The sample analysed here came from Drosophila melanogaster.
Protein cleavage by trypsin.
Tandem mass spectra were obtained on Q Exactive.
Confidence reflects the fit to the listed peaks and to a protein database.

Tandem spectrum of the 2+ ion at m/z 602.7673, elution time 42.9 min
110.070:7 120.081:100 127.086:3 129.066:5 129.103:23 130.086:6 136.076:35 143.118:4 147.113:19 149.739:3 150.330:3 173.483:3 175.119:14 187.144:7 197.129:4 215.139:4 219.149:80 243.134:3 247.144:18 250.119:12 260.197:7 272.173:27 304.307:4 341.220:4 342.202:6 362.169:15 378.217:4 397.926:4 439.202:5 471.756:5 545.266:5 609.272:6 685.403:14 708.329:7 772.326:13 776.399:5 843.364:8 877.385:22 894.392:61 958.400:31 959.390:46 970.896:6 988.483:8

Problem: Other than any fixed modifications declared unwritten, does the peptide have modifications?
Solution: Yes, the peptide bears oxidation on M6.

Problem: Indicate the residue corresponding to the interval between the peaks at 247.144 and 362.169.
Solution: Peak-to-peak difference 115.025; matches aspartate (D), residue mass 115.027.

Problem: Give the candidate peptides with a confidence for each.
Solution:
- FVDAYM[Oxidation]SAER (confident)

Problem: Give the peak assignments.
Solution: 120.081 Imm-F; 136.076 Imm-Y; 175.119 y1; 219.149 a2; 247.144 b2; 362.169 b3; 545.266 y5-CH4SO; 609.272 y5; 708.329 y6-CH4SO; 772.326 y6; 843.364 y7; 894.392 y8-CH4SO; 958.400 y8

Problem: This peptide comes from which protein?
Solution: AT09290p (Rsbp15, Q9VGC1), residues 156 to 165.

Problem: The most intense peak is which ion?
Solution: m/z 120.081 corresponds to Imm-F, i.e. the immonium ion of phenylalanine.

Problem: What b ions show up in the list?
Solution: b2 and b3.